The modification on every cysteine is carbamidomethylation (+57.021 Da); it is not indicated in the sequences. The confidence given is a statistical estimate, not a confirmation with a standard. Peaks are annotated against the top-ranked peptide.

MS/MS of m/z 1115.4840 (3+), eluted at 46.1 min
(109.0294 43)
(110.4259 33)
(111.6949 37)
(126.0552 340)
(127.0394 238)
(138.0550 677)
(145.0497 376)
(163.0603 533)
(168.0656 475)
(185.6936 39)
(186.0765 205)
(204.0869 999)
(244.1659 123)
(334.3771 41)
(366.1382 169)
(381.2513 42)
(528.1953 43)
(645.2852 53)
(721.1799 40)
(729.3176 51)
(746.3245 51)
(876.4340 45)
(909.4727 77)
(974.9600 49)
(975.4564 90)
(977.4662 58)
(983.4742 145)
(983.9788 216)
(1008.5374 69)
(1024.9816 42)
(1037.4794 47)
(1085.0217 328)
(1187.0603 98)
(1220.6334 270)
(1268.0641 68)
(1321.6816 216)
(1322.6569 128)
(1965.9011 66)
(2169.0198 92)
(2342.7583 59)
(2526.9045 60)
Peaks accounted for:
ion	m/z
y2 +PK	244.17
y10	1220.63
y11 +T	1321.68
b6	645.29
ox HexNAc fragment	138.06
ox HexNAc-2H2O	168.07
ox HexNAc-H2O	186.08
ox HexNAc	204.09
ox HexHexNAc	366.14
ox Hex2HexNAc	528.20
Y0++	983.47
Y1++	1085.02
Y1	2169.02
Y0++ isotope	983.98
Assignment: SQN(HexNAc2Hex6)DTVTPDVWYTSKPK
Confidence: 90%
Alternatives: -
Mods: an N-glycan of composition HexNAc2Hex6 on N3 | Bonds covered: 3 of 16 | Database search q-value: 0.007 | Protein match: Plasma alpha-L-fucosidase (FUCA2, Q9BTY2) | Organism: Homo sapiens | Precursor neutral mass: 3343.430 Da

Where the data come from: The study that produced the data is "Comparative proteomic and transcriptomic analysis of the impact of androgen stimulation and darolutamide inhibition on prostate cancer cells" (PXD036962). The biological material was derived from Homo sapiens. Sample details: strain: VCaP; material: prostate cancer cell line. Proteolytic enzyme: trypsin. Fragmentation was carried out by HCD, with Q Exactive Plus as the instrument.